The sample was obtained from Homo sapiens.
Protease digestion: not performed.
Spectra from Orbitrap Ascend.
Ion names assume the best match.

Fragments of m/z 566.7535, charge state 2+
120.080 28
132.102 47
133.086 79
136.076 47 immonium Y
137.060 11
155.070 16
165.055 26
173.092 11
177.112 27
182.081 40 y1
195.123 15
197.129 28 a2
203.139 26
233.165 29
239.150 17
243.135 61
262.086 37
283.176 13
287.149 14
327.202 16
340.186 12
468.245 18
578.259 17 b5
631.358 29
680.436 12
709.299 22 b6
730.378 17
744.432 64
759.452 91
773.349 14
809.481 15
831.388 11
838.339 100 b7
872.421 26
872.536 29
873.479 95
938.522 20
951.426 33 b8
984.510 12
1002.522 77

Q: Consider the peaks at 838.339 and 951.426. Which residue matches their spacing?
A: For a gap of 113.087, the match is leucine or isoleucine (L/I), with residue mass 113.084.

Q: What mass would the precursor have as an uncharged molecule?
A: Evaluating 2 × (m/z − 1.00728) gives 1131.492 Da.

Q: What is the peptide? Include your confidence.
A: [Gln->pyro-Glu]-QLDTHMELY (0.99)

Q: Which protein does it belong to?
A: Microtubule-actin cross-linking factor 1, isoforms 6/7 (MACF1, O94854), residues 2498 to 2506.

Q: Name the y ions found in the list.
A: y1.

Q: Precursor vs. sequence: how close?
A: Theoretical m/z = 566.7526, thus error = +1.6 ppm.

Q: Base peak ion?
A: m/z 838.339 is b7: the first 7 residues (QLDTHME), charge 1+.